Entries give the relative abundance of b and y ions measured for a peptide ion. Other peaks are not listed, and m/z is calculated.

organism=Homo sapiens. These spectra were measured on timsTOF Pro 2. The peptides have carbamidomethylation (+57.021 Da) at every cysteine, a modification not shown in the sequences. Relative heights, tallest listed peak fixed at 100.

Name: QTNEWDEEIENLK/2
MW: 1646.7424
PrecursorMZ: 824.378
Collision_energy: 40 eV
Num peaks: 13
374.240 95 y3
473.199 49 b4
503.282 87 y4
616.366 100 y5
659.278 24 b5
745.409 75 y6
774.305 79 b6
874.452 45 y7
989.479 99 y8
1032.391 44 b8
1145.475 68 b9
1175.558 63 y9
1304.600 48 y10

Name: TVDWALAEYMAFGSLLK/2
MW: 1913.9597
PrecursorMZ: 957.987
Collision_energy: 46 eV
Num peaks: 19
316.150 39 b3
373.281 34 y3
460.313 41 y4
502.230 52 b4
517.334 43 y5
573.267 93 b5
664.403 24 y6
686.351 48 b6
735.440 51 y7
757.388 24 b7
866.480 72 y8
886.430 23 b8
1029.544 40 y9
1049.494 17 b9
1158.586 100 y10
1229.623 60 y11
1251.571 26 b11
1342.708 55 y12
1413.745 12 y13

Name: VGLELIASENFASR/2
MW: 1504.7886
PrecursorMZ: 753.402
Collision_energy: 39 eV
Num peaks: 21
262.151 31 y2
270.181 12 b3
333.188 9 y3
399.224 29 b4
480.257 15 y4
512.308 27 b5
594.299 16 y5
625.392 18 b6
696.429 18 b7
723.342 19 y6
783.461 8 b8
810.374 32 y7
881.411 100 y8
912.504 6 b9
994.495 77 y9
1026.547 8 b10
1107.579 29 y10
1173.615 4 b11
1236.622 17 y11
1349.706 11 y12
1406.727 8 y13

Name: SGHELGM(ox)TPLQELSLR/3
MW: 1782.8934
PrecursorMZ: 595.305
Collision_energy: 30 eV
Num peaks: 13
373.214 100 y6^2+
411.162 62 b4
415.179 76 b8^2+
524.246 46 b5
581.268 55 b6
617.362 97 y5
648.798 56 b12^2+
728.303 49 b7
745.420 70 y6
829.351 70 b8
858.504 51 y7
955.557 40 y8
1039.488 61 b10

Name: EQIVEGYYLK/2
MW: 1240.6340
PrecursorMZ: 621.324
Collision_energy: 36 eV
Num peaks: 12
258.108 27 b2
371.193 30 b3
423.260 26 y3
586.324 26 y4
599.304 24 b5
643.345 100 y5
656.325 36 b6
772.388 51 y6
819.388 31 b7
871.456 64 y7
982.452 12 b8
984.540 41 y8